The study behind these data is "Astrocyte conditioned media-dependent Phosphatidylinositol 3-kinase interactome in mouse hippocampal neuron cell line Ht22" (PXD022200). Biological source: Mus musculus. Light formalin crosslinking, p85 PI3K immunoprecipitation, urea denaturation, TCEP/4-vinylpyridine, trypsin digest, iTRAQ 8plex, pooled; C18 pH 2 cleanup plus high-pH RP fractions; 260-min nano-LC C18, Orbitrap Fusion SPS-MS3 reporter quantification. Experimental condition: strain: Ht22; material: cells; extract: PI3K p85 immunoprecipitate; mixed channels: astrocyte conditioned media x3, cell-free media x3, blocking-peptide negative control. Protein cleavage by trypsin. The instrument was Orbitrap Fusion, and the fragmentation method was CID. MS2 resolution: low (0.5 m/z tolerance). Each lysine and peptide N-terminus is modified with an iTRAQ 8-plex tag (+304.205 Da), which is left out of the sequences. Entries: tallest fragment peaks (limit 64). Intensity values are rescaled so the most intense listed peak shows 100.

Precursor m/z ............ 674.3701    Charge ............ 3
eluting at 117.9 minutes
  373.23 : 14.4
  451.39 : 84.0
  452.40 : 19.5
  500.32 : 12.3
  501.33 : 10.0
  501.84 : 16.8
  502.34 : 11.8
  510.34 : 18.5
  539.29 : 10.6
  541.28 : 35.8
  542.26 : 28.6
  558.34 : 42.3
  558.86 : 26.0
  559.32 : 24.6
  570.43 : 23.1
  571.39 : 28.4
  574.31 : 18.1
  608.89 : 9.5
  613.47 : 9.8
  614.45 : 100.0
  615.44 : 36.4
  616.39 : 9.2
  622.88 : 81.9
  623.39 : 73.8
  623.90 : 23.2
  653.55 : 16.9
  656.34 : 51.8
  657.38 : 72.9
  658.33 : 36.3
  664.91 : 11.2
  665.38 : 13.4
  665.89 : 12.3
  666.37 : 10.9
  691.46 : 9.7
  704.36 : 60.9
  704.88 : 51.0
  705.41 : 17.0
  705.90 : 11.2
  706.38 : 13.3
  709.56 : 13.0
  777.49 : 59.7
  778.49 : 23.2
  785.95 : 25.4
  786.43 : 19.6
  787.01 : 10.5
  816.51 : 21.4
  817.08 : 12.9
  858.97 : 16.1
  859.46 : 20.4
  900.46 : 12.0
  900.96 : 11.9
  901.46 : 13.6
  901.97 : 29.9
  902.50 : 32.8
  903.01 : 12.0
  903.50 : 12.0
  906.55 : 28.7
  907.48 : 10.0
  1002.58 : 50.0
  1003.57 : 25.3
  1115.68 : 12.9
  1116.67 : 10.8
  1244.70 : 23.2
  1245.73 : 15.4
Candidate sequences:
- LTGDPDVLEYYK | 0.99
Chemical formula: C79[13C]14H145N19[15N]2O28; Theoretical neutral mass: 2020.0978 Da; Precursor error: -4.6 ppm; Matched intensity: 44%; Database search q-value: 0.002; Source protein: GRB2-associated-binding protein 1 (Gab1, Q9QYY0); Species: Mus musculus; Measured neutral mass: 2020.088 Da
Fragment annotation:
y1	451.39
b7^2+	501.84
y5^2+	510.34
b8^2+	558.34
y2	614.45
y2 isotope	615.44
b9^2+	622.88
y8^2+	665.89
b4	691.46
b10^2+	704.36
y3	777.49
y3 isotope	778.49
b11^2+	785.95
y4	906.55
y4 isotope	907.48
b7	1002.58
b7 isotope	1003.57
b8	1115.68
b8 isotope	1116.67
b9	1244.70
b9 isotope	1245.73